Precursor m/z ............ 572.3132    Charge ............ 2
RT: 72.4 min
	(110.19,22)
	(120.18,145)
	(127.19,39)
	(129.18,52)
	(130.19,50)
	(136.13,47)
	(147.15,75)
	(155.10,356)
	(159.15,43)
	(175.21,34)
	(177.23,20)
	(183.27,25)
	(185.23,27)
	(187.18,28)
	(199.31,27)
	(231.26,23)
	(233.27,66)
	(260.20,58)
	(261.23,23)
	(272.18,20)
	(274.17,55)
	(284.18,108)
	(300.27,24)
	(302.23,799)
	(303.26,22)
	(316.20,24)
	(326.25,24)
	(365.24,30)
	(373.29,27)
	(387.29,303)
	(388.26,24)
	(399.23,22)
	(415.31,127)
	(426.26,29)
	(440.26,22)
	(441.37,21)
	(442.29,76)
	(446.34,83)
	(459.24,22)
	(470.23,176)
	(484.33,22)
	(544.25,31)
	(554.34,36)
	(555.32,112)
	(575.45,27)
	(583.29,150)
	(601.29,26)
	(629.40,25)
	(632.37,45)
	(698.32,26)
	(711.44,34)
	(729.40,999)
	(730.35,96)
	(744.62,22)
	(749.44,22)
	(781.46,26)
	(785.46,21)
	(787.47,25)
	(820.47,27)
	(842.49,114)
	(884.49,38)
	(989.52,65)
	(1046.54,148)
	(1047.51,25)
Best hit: PGFIPGEWIK
How sure: 0.99
Precursor mass error: -0.5 ppm; Bonds covered: 9 of 9; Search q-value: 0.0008; Precursor neutral mass: 1142.612 Da; Residues whose order the peaks leave open: none
Peak assignments:
	(110.19,22) (unknown)
	(120.18,145) (F immonium)
	(127.19,39) (a2)
	(129.18,52) (y1-H2O)
	(130.19,50) (unknown)
	(136.13,47) (unknown)
	(147.15,75) (y1)
	(155.10,356) (b2)
	(159.15,43) (W immonium)
	(175.21,34) (unknown)
	(177.23,20) (unknown)
	(183.27,25) (unknown)
	(185.23,27) (unknown)
	(187.18,28) (unknown)
	(199.31,27) (unknown)
	(231.26,23) (unknown)
	(233.27,66) (unknown)
	(260.20,58) (y2)
	(261.23,23) (unknown)
	(272.18,20) (unknown)
	(274.17,55) (a3)
	(284.18,108) (b3-H2O)
	(300.27,24) (unknown)
	(302.23,799) (b3)
	(303.26,22) (unknown)
	(316.20,24) (unknown)
	(326.25,24) (unknown)
	(365.24,30) (y6++)
	(373.29,27) (unknown)
	(387.29,303) (a4)
	(388.26,24) (unknown)
	(399.23,22) (unknown)
	(415.31,127) (b4)
	(426.26,29) (unknown)
	(440.26,22) (unknown)
	(441.37,21) (unknown)
	(442.29,76) (unknown)
	(446.34,83) (y3)
	(459.24,22) (unknown)
	(470.23,176) (unknown)
	(484.33,22) (a5)
	(544.25,31) (unknown)
	(554.34,36) (unknown)
	(555.32,112) (unknown)
	(575.45,27) (y4)
	(583.29,150) (unknown)
	(601.29,26) (unknown)
	(629.40,25) (unknown)
	(632.37,45) (y5)
	(698.32,26) (b7)
	(711.44,34) (y6-H2O)
	(729.40,999) (y6)
	(730.35,96) (y6 isotope)
	(744.62,22) (unknown)
	(749.44,22) (unknown)
	(781.46,26) (unknown)
	(785.46,21) (unknown)
	(787.47,25) (unknown)
	(820.47,27) (unknown)
	(842.49,114) (y7)
	(884.49,38) (b8)
	(989.52,65) (y8)
	(1046.54,148) (y9)
	(1047.51,25) (y9 isotope)

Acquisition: The sample was obtained from Salmonella phage SPN3US. Recorded for this sample: material: cells; medium: M9CA medium with glucose. Protein digestion was performed with trypsin. Instrument = Orbitrap Fusion Lumos. Fragment masses are of low resolution, good to about 0.5 m/z.